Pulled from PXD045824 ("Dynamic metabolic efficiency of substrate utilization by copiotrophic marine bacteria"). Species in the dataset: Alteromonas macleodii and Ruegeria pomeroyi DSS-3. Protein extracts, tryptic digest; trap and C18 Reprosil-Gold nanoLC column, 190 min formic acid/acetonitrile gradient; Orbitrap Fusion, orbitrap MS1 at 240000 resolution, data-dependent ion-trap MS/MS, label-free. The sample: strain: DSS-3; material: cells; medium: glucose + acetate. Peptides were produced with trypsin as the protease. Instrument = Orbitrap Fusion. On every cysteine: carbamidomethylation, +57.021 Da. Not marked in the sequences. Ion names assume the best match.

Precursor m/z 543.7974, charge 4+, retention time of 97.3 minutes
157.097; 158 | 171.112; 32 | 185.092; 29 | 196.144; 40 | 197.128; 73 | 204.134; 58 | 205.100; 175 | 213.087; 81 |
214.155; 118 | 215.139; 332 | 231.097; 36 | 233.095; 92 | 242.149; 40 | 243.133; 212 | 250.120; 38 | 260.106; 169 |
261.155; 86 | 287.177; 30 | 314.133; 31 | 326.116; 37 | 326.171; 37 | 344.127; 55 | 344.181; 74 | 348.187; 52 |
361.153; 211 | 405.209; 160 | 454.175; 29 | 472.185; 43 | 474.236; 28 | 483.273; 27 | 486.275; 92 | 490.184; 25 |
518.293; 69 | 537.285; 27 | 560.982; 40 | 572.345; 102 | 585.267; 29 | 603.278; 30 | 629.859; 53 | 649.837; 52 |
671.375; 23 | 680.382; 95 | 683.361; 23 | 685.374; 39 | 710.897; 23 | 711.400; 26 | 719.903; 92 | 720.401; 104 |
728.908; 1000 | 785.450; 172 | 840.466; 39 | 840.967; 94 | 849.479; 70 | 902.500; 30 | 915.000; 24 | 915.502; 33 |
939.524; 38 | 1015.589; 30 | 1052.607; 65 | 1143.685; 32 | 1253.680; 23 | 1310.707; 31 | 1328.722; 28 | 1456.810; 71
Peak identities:
204.134  y2 +GK
261.155  y3 +G
348.187  y4 +S
405.209  y5 +G
518.293  y6 +I
902.500  y9 +REV
1015.589  y10 +I
1143.685  y11 +K
572.345  y11 2+
629.859  y12 2+ +D
680.382  y13 2+ +T
1456.810  y14 +P
728.908  y14 2+
486.275  y14 3+
785.450  y15 2+ +I
849.479  y16 2+ +Q
915.000  y17 2+ +M
243.133  b2 +IE
344.181  b3 +T
603.278  b5 +MQ
671.375  y13-H2O 2+
719.903  y14-H2O 2+
720.401  y14-NH3 2+
840.466  y16-H2O 2+
840.967  y16-NH3 2+
326.171  b3-H2O
585.267  b5-H2O
215.139  a2
171.112  IG internal
205.100  TM-CO internal
213.087  ET-H2O internal
214.155  QI-CO internal
231.097  ET internal
233.095  TM internal
242.149  QI internal
260.106  MQ internal
314.133  PTD internal
361.153  TMQ internal
474.236  TMQI internal
915.502  y17 2+ isotope
Putative peptide: IETMQIPTDKIREVIGSGGK
Posterior probability: 0.99
Other contenders: nothing close
Calculated mass: 2171.1620 Da
Mass error: -0.7 ppm
Bonds covered: 15 of 19
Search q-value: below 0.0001
From protein: Polyribonucleotide nucleotidyltransferase (pnp, Q5LN23)
Location: 558-577
Taxon: Ruegeria pomeroyi
Residues whose order the peaks leave open: I1-E2, R12-V14, G19-K20